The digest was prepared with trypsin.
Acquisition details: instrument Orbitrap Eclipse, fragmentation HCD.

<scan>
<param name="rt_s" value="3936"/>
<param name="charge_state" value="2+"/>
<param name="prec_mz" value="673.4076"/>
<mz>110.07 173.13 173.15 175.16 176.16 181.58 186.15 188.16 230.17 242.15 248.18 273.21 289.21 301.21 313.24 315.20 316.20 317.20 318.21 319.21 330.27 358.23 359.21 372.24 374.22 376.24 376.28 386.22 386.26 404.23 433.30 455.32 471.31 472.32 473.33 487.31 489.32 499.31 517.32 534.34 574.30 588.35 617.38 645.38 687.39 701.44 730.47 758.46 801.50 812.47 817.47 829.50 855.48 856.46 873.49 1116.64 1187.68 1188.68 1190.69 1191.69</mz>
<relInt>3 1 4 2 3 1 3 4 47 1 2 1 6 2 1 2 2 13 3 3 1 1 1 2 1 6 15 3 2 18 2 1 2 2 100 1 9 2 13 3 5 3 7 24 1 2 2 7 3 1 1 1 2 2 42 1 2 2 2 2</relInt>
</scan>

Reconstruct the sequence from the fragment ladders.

The precursor appears at m/z 673.4076 with charge 2+; its neutral mass is 1344.801 Da.

Start at 19.018 (water plus a proton) and follow the y series from the C-terminus:
y1 376.28: +357.26 = K(+229.16)
y2 473.33: +97.05 = P
y3 588.35: +115.02 = D
y4 701.44: +113.09 = L/I
y5 829.50: +128.06 = Q
How far from the last y ion to MH+? 516.31 = tentatively M + R, or T + W, after taking off the terminal +229.16, order unknown

Series: b; read from: N-terminus; start: a proton (1.007):
b1 317.20: +316.19 = S with the terminal +229.16
b2 404.23: +87.03 = S
b3 517.32: +113.09 = L/I
b4 645.38: +128.06 = Q
b5 758.46: +113.08 = L/I
b6 873.49: +115.03 = D
Last b ion to whole peptide (MH+, less water): 454.31 = tentatively K(+229.16) + P, order unknown

The spectrum is assigned to [TMT6plex]-SSLQLDPK[TMT6plex], calculated mass 1344.802 Da. Caveat: nothing in these steps tells L from I.

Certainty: 99%
Peaks accounted for:
ion	m/z
y_2	473.33
intact tag	230.17
b_6	873.49
b_4	645.38
b_2	404.23
y_1	376.28
b_1	317.20
b_3	517.32
a_3	489.32
a_4	617.38
b_5	758.46
a_2	376.24
a_1	289.21
y_3	588.35
b_2-H2O	386.22
a_5	730.47
b_6-NH3	856.46
b_3-H2O	499.31
b_6-H2O	855.48
y_4	701.44
y_5	829.50
internal LQ	242.15
y_2-H2O	455.32
y_5-NH3	812.47